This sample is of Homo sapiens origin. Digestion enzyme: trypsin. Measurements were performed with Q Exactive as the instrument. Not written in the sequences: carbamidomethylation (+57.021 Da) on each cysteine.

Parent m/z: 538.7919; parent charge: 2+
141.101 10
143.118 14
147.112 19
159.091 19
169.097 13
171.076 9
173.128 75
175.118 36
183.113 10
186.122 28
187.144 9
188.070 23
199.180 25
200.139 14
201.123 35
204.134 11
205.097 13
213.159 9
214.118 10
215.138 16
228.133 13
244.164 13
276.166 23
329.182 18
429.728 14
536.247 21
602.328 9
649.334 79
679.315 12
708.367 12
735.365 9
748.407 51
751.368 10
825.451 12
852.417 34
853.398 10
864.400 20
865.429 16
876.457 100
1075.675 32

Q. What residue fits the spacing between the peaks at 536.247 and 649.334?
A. Spacing 113.087 -> leucine or isoleucine (L/I), residue mass 113.084.

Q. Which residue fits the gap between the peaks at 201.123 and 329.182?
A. The spacing of 128.059 matches glutamine (Q), whose residue mass is 128.059.

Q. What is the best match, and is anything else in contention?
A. {"TVQVIMETR": "near certain"}

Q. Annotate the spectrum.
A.
y1+ 175.118
y2+ 276.166
y4+ 536.247
y5+ 649.334
y7+ 876.457
b2+ 201.123
b3+ 329.182
y7-H2O++ 429.728
b2-H2O+ 183.113
a2+ 173.128
VQ-CO internal 200.139
VI internal 213.159
VQ internal 228.133